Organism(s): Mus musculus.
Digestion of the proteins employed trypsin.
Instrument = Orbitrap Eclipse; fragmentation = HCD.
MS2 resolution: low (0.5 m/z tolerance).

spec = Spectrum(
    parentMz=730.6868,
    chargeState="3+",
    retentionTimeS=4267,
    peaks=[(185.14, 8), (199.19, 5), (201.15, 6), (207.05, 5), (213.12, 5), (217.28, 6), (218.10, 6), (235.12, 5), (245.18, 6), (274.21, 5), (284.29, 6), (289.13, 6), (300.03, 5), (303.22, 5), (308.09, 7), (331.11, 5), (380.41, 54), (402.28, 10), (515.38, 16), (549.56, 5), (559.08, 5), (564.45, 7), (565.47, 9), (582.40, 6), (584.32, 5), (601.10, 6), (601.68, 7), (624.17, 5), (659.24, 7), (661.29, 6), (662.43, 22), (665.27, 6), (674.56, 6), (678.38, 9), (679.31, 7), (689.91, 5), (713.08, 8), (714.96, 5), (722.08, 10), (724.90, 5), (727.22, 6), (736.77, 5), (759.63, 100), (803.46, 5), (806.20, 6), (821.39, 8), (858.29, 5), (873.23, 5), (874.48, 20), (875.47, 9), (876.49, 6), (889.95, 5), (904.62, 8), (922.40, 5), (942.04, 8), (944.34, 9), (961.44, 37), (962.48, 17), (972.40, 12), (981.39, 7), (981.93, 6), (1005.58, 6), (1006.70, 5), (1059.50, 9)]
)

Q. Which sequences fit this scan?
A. SGYSPEHDVSGISDPFLQVR - very strong

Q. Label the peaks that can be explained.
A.
274.21,y2
308.09,b3
380.41,y6²⁺
402.28,y3
515.38,y4
662.43,y5
759.63,y6
874.48,y7
875.47,y7 isotope
942.04,y17²⁺
961.44,y8
962.48,y8 isotope
972.40,b9
1059.50,b10

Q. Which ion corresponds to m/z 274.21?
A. m/z 274.21: y2, the last 2 residues (VR), charge 1+.

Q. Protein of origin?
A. AP-1 complex subunit gamma-1 (Ap1g1, P22892), residues 229 to 248.